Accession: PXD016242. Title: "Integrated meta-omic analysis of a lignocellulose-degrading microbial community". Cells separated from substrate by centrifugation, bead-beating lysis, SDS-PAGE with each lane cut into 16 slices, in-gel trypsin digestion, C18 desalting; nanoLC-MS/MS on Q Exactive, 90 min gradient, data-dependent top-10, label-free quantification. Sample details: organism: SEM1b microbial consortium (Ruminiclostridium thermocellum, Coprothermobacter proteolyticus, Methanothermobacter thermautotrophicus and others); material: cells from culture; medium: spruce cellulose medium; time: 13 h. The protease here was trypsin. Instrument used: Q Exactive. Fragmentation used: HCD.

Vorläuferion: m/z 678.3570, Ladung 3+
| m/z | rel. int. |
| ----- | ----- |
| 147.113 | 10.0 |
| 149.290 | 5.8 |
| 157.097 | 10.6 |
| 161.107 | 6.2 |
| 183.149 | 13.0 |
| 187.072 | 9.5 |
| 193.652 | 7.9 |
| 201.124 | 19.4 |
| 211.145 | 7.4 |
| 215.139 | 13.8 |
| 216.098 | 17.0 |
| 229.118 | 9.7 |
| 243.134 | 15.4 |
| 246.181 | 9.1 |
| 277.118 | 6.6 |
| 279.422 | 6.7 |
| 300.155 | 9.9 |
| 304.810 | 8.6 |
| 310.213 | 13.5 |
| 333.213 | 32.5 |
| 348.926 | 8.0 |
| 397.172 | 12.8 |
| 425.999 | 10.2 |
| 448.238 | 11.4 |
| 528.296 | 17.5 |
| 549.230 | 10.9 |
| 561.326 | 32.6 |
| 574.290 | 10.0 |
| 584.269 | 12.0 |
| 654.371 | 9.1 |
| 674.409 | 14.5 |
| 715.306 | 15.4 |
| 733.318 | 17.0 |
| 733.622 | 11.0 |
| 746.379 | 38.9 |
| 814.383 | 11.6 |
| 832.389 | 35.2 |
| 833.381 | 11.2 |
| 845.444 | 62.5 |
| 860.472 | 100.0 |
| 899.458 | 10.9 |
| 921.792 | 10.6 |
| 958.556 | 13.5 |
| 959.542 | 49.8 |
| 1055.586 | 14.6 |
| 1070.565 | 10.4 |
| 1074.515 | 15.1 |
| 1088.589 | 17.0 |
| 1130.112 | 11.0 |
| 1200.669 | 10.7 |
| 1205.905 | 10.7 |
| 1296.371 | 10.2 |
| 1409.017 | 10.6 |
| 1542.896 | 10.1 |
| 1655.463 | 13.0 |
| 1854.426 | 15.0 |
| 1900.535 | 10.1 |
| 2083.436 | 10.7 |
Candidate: SQGVETMVLEVGELLN[Deamidated]SVK
P(correct): 99%
Next best: -
Modifications: deamidation on N16
Formula: C87H149N21O32S
Error: +4.6 ppm
Backbone bonds with an ion: 12 of 18
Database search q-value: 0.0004
Organism: Acetivibrio thermocellus
Order not shown by the fragments: S1-Q2, G3-M7, G12-E13
Identified fragments:
ion	m/z
y1	147.113
internal GV	157.097
internal GE	187.072
internal VE-CO	201.124
internal LE-CO	215.139
b2	216.098
internal VE	229.118
internal LE	243.134
y2	246.181
internal GEL	300.155
y3	333.213
y4	448.238
y5	561.326
b6-H2O	584.269
y6	674.409
b7-H2O	715.306
b7	733.318
b8-H2O	814.383
b8	832.389
y8	860.472
y9	959.542
y10-H2O	1070.565
b10	1074.515
y10	1088.589